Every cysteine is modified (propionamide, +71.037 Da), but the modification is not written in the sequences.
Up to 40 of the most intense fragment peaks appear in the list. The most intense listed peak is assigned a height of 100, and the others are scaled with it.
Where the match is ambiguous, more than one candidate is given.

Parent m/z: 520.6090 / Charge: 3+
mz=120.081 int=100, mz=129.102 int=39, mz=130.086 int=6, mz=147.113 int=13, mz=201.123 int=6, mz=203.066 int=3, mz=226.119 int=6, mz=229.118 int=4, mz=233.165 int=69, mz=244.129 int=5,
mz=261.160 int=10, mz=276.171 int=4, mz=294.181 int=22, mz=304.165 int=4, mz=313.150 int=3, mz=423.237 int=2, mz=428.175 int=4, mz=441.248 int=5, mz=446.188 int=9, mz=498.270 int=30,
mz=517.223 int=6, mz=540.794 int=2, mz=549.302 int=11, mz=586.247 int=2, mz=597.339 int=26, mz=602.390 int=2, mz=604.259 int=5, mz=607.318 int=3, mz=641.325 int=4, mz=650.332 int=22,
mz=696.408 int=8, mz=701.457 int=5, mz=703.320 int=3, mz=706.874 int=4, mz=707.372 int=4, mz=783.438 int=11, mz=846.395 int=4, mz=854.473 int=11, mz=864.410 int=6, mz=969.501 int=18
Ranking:
1) FISDKDASVVGFFK | 99%
Modifications: none | Mass error: +1.3 ppm | Intensity explained: 91% | Cleavages seen: 12 of 13 | Organism: Bos taurus | Order taken from the database: S3-D4
Annotated peaks:
120.081: immonium F
233.165: a2
129.102: y1-H2O
498.270: y4
597.339: y5
294.181: y2
650.332: y12++
969.501: y9
147.113: y1
783.438: y7
549.302: y10++
854.473: y8
261.160: b2
446.188: internal SDKD
696.408: y6
130.086: y1-NH3
864.410: b8
201.123: internal IS
441.248: y3
244.129: internal DK
707.372: y13++ 13C
846.395: b8-H2O
276.171: y2-H2O
304.165: internal VGF
641.325: y12-H2O++
706.874: y13++
203.066: internal SD
540.794: y10-NH3++
423.237: y3-H2O

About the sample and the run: Organism(s): Bos taurus. Conditions of this sample: strain: German Holstein; material: kidney cortex and medulla; medium: total mixed ration, 15% crude protein. Digestion: trypsin. For these measurements the instrument was Q Exactive HF.